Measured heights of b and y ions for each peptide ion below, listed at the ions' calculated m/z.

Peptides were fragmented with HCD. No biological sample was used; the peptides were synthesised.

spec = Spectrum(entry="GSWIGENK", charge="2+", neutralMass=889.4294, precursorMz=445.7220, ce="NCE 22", m_z=np.array([145.061, 147.113, 261.156, 331.140, 373.695, 390.198, 417.211, 444.224, 447.220, 560.304, 746.383]), intensity=np.array([8, 2, 9, 27, 43, 3, 4, 8, 100, 63, 23]), ann=["b(2)", "y(1)", "y(2)", "b(3)", "y(6) 2+", "y(3)", "y(7) 2+", "b(4)", "y(4)", "y(5)", "y(6)"])

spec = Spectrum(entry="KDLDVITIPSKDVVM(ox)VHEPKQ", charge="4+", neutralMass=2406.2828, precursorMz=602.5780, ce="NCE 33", m_z=np.array([147.076, 244.129, 275.171, 319.666, 342.700, 357.213, 369.201, 372.224, 393.224, 442.718, 471.578, 472.240, 492.253, 501.267, 503.929, 541.624, 541.787, 571.309, 599.300, 613.001, 636.348, 638.326, 663.348, 679.363, 684.393, 706.864, 712.903, 737.394, 754.412, 755.390, 785.440, 811.932, 862.456, 884.429, 898.524, 918.998, 983.498, 1018.540, 1082.609, 1197.593]), intensity=np.array([100, 11, 8, 5, 2, 8, 2, 45, 10, 1, 3, 14, 8, 9, 53, 2, 2, 36, 6, 3, 3, 13, 13, 3, 24, 14, 3, 9, 6, 91, 38, 6, 10, 5, 10, 4, 4, 3, 3, 3]), ann=["y(1)", "b(2)", "y(2)", "y(5) 2+", "b(6) 2+", "b(3)", "y(6) 2+", "y(3)", "b(7) 2+", "y(7) 2+", "y(12) 3+", "b(4)", "y(8) 2+", "y(4)", "y(13) 3+", "y(14) 3+", "y(9) 2+", "b(5)", "y(10) 2+", "y(16) 3+", "b(17) 3+", "y(5)", "y(11) 2+", "b(18) 3+", "b(6)", "y(12) 2+", "b(13) 2+", "y(6)", "b(20) 3+", "y(13) 2+", "b(7)", "y(14) 2+", "y(15) 2+", "y(7)", "b(8)", "y(16) 2+", "y(8)", "b(18) 2+", "b(10)", "y(10)"])

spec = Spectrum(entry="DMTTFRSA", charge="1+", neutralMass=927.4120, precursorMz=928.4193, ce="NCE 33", m_z=np.array([177.087, 247.075, 333.188, 348.122, 449.170, 480.257, 581.304, 596.238, 682.352, 752.340, 813.392, 839.372]), intensity=np.array([2, 17, 6, 14, 7, 9, 6, 2, 5, 22, 100, 7]), ann=["y(2)", "b(2)", "y(3)", "b(3)", "b(4)", "y(4)", "y(5)", "b(5)", "y(6)", "b(6)", "y(7)", "b(7)"])

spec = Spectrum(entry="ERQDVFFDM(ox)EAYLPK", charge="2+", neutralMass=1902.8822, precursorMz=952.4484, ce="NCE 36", m_z=np.array([147.113, 244.166, 286.151, 357.250, 414.210, 461.725, 519.238, 529.237, 592.756, 628.305, 657.277, 775.373, 922.442, 1037.469, 1184.504, 1313.547, 1384.584, 1547.647]), intensity=np.array([20, 100, 5, 8, 4, 3, 7, 20, 6, 20, 4, 21, 15, 47, 5, 5, 11, 4]), ann=["y(1)", "y(2)", "b(2)", "y(3)", "b(3)", "b(7) 2+", "b(8) 2+", "b(4)", "b(9) 2+", "b(5)", "b(10) 2+", "b(6)", "b(7)", "b(8)", "b(9)", "b(10)", "b(11)", "b(12)"])

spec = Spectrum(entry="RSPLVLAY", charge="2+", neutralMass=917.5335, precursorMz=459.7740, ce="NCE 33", m_z=np.array([182.081, 244.140, 253.118, 277.176, 454.277, 553.346, 666.430, 737.467]), intensity=np.array([58, 2, 23, 2, 25, 100, 66, 32]), ann=["y(1)", "b(2)", "y(2)", "b(5) 2+", "b(4)", "b(5)", "b(6)", "b(7)"])

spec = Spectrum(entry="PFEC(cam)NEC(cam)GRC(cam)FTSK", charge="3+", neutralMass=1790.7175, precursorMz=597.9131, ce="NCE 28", m_z=np.array([147.113, 234.145, 245.128, 335.193, 374.171, 508.226, 629.769, 709.784, 729.273, 774.305, 779.797, 847.840]), intensity=np.array([7, 7, 20, 2, 7, 5, 7, 34, 2, 100, 5, 90]), ann=["y(1)", "y(2)", "b(2)", "y(3)", "b(3)", "y(8) 2+", "y(10) 2+", "y(11) 2+", "b(11) 2+", "y(12) 2+", "b(12) 2+", "y(13) 2+"])

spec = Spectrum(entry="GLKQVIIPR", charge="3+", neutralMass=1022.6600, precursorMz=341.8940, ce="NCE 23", m_z=np.array([136.589, 171.113, 175.119, 193.132, 249.674, 263.671, 272.172, 299.208, 320.213, 385.256, 427.266, 498.340, 526.335, 597.408, 639.419, 725.467]), intensity=np.array([4, 2, 18, 3, 36, 2, 94, 5, 2, 100, 21, 34, 67, 2, 33, 2]), ann=["y(2) 2+", "b(2)", "y(1)", "y(3) 2+", "y(4) 2+", "b(5) 2+", "y(2)", "b(3)", "b(6) 2+", "y(3)", "b(4)", "y(4)", "b(5)", "y(5)", "b(6)", "y(6)"])